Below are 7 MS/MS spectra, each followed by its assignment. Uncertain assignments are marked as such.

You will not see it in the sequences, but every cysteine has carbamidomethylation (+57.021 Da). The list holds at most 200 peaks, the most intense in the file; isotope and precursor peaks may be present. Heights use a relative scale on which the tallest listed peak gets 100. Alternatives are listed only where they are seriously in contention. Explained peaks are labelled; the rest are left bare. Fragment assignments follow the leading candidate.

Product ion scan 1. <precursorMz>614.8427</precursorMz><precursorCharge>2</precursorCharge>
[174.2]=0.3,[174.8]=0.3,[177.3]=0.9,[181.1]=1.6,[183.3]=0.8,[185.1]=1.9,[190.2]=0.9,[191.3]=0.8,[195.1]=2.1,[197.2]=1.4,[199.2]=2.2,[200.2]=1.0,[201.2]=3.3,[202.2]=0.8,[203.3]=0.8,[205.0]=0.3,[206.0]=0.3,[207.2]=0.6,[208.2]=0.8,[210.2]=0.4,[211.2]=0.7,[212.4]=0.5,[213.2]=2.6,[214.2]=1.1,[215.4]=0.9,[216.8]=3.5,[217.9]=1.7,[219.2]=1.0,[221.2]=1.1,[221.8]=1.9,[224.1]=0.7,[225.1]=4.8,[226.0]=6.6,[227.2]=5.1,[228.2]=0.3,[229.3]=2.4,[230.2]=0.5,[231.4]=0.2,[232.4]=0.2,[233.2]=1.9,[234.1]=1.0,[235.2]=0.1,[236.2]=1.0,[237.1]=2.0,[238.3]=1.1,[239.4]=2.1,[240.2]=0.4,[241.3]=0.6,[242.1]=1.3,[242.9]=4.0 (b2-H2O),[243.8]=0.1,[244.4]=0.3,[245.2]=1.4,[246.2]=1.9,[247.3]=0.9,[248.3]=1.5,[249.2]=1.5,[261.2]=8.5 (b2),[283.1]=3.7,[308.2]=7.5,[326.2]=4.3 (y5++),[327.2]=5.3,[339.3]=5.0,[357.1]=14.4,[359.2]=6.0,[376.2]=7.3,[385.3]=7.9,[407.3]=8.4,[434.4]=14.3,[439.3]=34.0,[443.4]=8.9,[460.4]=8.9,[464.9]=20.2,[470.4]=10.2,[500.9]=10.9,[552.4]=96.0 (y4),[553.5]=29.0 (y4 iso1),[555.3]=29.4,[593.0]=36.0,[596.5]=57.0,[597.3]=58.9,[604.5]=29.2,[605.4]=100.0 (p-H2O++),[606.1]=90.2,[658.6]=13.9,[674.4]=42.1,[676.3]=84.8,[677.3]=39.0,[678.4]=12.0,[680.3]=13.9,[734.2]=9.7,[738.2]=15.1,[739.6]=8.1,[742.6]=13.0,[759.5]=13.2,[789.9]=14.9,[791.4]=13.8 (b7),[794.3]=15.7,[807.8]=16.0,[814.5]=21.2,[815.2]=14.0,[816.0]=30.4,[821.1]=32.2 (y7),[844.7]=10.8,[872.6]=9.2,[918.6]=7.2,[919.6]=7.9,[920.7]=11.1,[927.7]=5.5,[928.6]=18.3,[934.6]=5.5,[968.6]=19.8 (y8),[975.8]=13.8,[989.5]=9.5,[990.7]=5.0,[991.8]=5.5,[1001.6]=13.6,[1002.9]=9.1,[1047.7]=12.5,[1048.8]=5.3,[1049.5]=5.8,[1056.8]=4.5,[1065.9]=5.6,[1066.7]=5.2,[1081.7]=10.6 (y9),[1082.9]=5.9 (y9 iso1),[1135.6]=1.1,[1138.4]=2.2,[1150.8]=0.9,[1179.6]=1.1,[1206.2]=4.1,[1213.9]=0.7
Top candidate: FLFGLVNQER[Label:13C(6)]
Confidence: firm
Modified residues: a heavy SILAC label on R10 | Elemental formula: C51[13C]6H87N15O15 | Monoisotopic mass: 1227.6707 Da | Bonds covered: 6 of 9

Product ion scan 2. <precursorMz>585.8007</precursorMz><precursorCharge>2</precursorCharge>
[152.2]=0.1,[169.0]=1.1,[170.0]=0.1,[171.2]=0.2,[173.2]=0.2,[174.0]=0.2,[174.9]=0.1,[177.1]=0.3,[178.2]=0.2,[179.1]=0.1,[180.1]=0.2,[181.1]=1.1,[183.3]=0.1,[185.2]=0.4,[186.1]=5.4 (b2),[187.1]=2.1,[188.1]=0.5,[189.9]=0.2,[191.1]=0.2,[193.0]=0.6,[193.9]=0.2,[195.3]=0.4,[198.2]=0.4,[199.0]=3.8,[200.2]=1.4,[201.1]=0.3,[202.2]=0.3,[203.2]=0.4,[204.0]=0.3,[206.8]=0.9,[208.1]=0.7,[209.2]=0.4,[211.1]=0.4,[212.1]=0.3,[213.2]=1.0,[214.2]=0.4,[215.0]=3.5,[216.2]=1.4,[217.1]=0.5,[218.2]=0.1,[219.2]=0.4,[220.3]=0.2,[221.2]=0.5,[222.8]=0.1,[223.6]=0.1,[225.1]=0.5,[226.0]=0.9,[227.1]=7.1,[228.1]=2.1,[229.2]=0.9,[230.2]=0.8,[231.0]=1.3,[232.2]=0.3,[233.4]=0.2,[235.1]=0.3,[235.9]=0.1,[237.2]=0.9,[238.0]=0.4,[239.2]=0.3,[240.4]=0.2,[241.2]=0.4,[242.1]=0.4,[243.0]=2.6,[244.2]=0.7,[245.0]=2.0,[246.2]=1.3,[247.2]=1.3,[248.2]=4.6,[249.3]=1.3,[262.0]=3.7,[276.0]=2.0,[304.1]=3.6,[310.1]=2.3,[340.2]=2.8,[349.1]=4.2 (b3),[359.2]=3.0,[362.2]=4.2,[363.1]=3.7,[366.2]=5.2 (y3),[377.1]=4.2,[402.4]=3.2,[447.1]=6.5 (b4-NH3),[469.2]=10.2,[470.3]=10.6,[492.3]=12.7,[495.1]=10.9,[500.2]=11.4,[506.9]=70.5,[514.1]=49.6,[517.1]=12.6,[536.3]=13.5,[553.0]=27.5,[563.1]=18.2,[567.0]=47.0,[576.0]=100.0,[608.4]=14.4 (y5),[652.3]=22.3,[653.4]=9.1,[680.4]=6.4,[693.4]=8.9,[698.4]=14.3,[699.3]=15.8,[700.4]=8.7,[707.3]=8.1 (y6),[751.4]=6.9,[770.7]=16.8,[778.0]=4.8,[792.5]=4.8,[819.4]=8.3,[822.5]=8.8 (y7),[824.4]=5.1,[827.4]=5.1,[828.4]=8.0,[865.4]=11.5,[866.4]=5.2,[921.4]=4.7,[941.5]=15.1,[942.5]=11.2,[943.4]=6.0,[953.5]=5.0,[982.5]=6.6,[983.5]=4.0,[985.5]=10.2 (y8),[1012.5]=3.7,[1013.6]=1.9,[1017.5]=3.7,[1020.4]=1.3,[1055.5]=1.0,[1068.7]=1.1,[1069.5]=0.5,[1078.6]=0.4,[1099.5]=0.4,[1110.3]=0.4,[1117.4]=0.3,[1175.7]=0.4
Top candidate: ANYDVLESQK[Label:2H(4)]
Confidence: good
Modified residues: a SILAC label on K10 | Elemental formula: C50H75[2H]4N13O19 | Monoisotopic mass: 1169.5866 Da | Bonds covered: 5 of 9

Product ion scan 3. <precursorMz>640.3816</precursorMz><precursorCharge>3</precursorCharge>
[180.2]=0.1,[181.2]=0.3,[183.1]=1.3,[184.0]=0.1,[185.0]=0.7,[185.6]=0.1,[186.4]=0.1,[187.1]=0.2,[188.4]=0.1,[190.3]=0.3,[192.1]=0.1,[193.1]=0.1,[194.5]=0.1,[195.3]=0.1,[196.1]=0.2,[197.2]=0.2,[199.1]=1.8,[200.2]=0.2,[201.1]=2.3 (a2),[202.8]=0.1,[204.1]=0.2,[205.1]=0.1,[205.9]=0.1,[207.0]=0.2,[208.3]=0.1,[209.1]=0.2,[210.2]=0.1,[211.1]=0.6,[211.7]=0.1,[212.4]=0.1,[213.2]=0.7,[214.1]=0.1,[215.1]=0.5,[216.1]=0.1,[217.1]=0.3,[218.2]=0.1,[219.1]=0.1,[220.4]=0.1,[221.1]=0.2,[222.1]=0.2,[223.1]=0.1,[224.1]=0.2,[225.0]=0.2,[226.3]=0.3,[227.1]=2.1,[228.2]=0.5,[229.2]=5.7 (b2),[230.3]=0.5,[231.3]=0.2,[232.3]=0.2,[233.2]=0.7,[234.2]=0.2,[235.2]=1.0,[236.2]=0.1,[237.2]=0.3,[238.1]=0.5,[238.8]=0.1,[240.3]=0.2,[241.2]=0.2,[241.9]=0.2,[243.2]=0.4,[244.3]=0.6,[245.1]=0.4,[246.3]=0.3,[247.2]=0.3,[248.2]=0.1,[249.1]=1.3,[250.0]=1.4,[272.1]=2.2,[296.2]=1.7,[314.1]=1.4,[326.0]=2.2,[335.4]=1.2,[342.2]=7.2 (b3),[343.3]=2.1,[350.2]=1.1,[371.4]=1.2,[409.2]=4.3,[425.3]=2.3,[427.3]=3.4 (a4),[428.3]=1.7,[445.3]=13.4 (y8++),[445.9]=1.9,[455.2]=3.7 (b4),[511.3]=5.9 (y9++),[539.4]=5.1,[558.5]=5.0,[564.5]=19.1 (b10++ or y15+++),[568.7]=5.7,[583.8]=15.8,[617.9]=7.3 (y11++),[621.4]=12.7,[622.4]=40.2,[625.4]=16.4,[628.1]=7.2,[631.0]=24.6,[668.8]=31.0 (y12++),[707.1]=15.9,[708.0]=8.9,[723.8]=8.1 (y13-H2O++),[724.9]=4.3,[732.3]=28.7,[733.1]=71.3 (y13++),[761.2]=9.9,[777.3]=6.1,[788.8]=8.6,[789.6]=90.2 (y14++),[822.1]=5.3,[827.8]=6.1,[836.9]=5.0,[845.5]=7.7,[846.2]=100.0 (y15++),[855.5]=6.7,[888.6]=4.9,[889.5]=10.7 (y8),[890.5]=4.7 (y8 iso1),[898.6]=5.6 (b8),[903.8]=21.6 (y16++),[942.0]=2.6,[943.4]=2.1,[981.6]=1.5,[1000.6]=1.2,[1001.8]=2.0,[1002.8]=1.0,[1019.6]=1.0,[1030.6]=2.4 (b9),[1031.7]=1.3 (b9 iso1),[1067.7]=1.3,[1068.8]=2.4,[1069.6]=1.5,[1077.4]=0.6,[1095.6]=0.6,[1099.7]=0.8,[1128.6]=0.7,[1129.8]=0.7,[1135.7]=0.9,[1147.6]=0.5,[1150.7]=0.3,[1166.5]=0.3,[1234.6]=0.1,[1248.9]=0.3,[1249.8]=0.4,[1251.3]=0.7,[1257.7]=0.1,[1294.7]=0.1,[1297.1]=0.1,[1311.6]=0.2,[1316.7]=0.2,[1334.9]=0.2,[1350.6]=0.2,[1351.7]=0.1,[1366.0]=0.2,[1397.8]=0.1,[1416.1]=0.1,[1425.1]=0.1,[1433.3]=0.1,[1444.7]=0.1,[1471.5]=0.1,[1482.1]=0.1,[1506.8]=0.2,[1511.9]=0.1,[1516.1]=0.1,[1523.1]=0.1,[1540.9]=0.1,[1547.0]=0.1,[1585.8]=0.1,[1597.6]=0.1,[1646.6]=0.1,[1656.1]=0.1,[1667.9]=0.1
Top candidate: LDIIETNVK[Label:2H(4)]PSILEAQK[Label:2H(4)]
Confidence: firm
Modified residues: a SILAC label on K9 and a SILAC label on K17 | Elemental formula: C85H139[2H]8N21O28 | Monoisotopic mass: 1918.1227 Da | Bonds covered: 8 of 16

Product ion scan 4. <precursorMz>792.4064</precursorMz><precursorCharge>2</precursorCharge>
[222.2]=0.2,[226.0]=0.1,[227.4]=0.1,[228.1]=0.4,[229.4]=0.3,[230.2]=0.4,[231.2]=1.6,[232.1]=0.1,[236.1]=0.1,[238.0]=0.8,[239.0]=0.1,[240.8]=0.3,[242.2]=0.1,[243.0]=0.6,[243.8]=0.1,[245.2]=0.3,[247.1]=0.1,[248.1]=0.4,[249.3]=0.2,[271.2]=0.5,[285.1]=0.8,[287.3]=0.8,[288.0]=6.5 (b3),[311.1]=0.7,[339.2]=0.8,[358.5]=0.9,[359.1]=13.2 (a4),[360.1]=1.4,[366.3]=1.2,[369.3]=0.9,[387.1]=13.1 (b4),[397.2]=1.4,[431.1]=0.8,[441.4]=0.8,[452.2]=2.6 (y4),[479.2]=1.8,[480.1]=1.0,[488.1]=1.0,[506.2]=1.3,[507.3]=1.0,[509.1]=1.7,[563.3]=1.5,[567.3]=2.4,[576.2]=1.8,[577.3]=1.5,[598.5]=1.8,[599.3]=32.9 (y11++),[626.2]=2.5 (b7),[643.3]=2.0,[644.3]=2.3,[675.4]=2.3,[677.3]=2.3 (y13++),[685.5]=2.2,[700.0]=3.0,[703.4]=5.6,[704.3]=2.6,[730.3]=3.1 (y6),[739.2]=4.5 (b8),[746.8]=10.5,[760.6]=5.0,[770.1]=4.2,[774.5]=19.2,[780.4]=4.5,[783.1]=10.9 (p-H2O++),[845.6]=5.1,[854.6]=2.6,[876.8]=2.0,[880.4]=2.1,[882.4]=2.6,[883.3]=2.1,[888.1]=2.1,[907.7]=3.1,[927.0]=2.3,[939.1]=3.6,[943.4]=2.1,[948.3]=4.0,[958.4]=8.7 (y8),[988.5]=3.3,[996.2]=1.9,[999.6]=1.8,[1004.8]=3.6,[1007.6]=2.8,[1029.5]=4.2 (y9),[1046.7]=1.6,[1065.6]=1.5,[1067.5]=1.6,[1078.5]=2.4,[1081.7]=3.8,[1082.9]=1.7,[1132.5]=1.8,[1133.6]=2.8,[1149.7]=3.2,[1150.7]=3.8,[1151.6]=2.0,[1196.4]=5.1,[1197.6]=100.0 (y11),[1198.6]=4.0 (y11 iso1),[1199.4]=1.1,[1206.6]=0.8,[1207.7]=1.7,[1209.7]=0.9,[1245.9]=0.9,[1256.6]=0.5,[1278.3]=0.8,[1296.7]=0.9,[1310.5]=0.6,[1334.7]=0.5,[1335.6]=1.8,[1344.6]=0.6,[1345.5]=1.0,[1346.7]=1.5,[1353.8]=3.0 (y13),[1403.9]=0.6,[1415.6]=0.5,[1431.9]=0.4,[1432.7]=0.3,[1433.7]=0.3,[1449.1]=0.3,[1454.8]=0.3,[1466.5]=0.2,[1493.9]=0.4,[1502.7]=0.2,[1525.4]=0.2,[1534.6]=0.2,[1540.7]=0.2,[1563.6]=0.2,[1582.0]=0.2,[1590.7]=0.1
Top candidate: MVGVPAALDM[Oxidation]MLTGR[Label:13C(6)]
Confidence: fair
Other contenders: MVGVPAALDMM[Oxidation]LTGR[Label:13C(6)] (speculative)
Same sequence; the site is what is uncertain.

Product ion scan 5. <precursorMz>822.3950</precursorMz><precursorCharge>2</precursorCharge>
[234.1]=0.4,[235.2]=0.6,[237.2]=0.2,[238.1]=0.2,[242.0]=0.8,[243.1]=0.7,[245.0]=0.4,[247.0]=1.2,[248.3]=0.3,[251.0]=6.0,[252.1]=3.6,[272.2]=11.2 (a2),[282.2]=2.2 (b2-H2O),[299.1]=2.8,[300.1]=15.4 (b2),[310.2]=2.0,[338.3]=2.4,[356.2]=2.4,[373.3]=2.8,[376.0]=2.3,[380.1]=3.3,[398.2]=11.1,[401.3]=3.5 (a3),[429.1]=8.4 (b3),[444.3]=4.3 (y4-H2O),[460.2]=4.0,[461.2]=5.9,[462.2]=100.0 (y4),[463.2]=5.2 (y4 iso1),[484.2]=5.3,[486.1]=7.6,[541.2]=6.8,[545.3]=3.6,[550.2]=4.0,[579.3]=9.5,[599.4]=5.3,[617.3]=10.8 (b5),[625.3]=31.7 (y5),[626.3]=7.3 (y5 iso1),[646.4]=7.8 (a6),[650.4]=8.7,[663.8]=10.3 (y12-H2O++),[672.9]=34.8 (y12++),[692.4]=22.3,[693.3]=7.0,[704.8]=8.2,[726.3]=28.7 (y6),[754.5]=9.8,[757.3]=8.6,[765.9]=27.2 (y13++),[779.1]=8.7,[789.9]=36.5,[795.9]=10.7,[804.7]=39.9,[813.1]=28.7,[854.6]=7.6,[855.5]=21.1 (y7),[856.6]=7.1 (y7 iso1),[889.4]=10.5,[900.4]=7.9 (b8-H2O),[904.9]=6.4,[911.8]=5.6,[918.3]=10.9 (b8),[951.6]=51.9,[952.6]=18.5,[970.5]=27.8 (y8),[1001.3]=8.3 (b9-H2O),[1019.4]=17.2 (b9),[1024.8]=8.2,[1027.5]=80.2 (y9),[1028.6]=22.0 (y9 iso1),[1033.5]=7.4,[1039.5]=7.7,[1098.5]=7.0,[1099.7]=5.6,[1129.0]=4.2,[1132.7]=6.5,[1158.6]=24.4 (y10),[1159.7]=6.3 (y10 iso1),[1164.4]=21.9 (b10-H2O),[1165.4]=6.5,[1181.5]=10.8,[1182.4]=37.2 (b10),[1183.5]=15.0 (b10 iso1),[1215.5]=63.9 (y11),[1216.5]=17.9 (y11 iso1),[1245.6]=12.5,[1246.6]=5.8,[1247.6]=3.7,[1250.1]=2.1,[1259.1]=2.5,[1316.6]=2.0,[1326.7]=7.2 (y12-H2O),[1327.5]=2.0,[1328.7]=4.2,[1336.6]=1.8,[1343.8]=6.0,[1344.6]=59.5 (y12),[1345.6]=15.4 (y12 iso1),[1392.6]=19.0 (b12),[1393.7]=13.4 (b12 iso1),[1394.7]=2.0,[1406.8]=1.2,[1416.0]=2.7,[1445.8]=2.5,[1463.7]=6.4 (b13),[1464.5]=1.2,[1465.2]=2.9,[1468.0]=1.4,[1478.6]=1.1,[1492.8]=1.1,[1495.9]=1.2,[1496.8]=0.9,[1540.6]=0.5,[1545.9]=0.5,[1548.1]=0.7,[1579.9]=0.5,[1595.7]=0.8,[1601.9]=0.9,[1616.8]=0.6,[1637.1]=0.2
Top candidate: LWEGMGDETYPLAR[Label:13C(6)]
Confidence: firm
Modified residues: a heavy SILAC label on R14 | Elemental formula: C67[13C]6H108N18O23S | Monoisotopic mass: 1642.7757 Da | Bonds covered: 12 of 13

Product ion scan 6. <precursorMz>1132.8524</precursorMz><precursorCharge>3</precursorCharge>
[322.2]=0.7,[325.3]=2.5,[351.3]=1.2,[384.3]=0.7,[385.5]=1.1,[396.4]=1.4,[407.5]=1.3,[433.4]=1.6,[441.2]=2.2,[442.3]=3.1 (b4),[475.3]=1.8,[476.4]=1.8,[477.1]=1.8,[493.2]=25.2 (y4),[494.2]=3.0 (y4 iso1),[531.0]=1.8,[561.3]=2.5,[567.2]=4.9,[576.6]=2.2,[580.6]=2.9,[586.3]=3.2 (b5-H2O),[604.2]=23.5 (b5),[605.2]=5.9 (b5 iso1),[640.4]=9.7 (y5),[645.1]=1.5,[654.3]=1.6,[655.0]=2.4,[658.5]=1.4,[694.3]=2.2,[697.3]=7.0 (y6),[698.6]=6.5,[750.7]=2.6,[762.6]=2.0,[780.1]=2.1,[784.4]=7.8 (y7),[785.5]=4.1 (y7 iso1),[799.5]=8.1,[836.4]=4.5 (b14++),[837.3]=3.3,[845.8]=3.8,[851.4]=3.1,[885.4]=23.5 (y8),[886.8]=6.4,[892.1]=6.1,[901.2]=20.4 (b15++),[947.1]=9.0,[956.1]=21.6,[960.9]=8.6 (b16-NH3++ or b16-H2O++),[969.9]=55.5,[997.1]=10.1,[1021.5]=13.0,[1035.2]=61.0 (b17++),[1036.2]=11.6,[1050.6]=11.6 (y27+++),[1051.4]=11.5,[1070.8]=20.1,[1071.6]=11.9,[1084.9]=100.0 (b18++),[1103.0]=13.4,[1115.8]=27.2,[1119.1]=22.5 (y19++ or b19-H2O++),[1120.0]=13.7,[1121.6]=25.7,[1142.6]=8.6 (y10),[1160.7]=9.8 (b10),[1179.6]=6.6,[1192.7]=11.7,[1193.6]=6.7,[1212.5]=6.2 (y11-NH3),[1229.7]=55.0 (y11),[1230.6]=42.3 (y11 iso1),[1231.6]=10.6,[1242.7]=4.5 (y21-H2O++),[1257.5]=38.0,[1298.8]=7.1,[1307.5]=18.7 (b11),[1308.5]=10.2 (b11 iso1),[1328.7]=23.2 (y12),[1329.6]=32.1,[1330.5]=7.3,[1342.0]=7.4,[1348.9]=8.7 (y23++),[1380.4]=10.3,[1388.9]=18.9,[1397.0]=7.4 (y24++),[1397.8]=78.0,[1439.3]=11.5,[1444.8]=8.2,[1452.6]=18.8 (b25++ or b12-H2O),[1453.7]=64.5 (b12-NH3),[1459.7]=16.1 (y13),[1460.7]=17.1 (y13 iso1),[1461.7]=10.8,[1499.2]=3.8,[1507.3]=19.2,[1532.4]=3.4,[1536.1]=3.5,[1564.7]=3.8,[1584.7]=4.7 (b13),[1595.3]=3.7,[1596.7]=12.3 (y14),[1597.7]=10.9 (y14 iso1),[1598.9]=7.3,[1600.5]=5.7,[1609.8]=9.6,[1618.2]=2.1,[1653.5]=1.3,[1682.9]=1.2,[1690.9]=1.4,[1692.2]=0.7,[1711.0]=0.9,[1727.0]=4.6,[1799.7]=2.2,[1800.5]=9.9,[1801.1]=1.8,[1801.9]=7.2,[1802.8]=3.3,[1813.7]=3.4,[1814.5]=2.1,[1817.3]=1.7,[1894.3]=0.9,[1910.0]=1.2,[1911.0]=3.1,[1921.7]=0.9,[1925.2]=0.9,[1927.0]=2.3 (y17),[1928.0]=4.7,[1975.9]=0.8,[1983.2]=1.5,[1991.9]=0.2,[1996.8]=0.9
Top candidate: SCHGR[Label:13C(6)]PPPQHFYNSEHMVSQETSGFPSQR[Label:13C(6)]
Confidence: firm
Modified residues: a heavy SILAC label on R5 and a heavy SILAC label on R29 | Elemental formula: C132[13C]12H210N46O46S2 | Monoisotopic mass: 3395.5351 Da | Bonds covered: 19 of 28

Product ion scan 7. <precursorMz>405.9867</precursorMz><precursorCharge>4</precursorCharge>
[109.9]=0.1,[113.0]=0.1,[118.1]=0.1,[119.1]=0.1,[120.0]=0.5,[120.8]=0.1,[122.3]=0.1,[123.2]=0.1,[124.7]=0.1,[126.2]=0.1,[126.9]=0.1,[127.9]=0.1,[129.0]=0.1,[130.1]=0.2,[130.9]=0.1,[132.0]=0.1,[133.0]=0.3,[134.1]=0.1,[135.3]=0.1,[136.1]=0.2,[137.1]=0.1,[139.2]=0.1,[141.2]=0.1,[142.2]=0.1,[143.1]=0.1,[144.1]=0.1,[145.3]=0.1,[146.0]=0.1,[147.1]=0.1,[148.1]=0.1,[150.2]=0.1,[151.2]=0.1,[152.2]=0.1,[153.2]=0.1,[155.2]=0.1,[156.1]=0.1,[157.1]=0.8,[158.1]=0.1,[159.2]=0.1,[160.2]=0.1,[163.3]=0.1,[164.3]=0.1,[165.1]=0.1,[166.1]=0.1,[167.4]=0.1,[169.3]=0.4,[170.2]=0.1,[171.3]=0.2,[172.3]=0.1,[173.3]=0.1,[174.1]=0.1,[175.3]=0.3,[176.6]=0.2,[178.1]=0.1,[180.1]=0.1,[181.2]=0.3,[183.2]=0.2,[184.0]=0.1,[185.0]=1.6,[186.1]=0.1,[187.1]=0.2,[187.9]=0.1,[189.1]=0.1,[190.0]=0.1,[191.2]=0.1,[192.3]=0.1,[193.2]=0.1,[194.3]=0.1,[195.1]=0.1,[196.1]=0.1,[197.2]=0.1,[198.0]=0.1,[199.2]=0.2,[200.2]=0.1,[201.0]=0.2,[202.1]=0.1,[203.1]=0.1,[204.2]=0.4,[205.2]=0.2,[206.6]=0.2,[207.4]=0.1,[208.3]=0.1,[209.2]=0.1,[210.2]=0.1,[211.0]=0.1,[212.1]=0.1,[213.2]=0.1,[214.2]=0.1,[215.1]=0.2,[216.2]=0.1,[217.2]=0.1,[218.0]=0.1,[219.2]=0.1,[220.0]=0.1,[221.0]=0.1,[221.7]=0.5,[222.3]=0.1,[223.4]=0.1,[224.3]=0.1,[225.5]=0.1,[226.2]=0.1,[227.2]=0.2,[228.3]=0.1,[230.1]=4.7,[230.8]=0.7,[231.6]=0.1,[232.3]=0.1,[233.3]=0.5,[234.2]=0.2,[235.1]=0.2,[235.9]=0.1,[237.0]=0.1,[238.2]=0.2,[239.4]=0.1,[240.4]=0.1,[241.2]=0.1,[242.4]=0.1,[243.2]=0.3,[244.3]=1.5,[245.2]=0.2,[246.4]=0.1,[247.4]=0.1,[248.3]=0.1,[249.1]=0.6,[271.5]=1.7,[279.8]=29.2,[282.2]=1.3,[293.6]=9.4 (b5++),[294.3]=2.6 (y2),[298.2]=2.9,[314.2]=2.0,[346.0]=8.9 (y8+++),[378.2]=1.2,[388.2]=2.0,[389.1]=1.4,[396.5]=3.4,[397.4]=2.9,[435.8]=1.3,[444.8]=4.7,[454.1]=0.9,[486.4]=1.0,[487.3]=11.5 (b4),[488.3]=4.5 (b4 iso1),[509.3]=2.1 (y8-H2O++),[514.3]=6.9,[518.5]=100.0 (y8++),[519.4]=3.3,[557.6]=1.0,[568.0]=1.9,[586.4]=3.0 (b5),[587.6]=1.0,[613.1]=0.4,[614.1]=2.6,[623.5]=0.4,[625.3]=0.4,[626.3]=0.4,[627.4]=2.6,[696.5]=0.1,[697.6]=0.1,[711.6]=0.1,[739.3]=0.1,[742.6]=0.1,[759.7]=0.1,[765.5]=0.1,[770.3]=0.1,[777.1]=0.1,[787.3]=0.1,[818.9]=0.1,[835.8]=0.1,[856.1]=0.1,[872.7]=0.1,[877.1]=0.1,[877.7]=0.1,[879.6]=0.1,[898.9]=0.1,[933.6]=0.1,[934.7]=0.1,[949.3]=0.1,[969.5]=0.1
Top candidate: IQNMVSSGR[Label:13C(6)]R[Label:13C(6)]WLR[Label:13C(6)]
Confidence: tentative

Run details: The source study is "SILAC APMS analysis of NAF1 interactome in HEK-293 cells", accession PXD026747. The biological source of the sample is Homo sapiens. Proteolytic enzyme: trypsin. Data were collected on LTQ Orbitrap Elite. MS2 resolution: low (0.5 m/z tolerance).